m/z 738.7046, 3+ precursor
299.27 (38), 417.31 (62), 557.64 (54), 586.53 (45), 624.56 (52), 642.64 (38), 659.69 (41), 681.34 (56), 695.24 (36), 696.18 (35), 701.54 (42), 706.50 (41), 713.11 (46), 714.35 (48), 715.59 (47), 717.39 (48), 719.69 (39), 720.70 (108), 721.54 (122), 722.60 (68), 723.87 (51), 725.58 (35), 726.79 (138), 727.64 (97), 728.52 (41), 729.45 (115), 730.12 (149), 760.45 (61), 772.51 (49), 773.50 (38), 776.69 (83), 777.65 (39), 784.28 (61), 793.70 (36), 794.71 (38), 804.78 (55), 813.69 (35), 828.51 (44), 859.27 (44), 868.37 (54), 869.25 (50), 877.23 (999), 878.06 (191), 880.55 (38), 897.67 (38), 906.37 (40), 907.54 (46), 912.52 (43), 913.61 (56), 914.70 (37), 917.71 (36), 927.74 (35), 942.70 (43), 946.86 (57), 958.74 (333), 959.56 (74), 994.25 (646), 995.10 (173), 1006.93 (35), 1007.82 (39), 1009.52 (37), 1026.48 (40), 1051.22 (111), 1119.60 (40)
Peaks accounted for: 760.45 y6; 907.54 y7; 828.51 y14++; 877.23 y15++; 958.74 y16++; 994.25 y17++; 1051.22 y18++; 299.27 b3; 776.69 b14++
Suggested sequence: INAYPVIHVNADFPEEVMR 99%
Modified residues: none | Molecular formula: C100H152N26O29S | Calculated mass: 2213.0939 Da | Share of listed intensity explained: 42% | Cleavages seen: 8 of 18 | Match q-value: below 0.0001 | Measured neutral mass: 2213.092 Da | Stretches of unproven order: V6-D12, E15-R19

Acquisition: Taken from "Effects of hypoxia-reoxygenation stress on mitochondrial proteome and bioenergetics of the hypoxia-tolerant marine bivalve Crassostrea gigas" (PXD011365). The sample comes from Magallana gigas. Protein cleavage by trypsin. The fragment scans are low resolution (about ±0.5 m/z).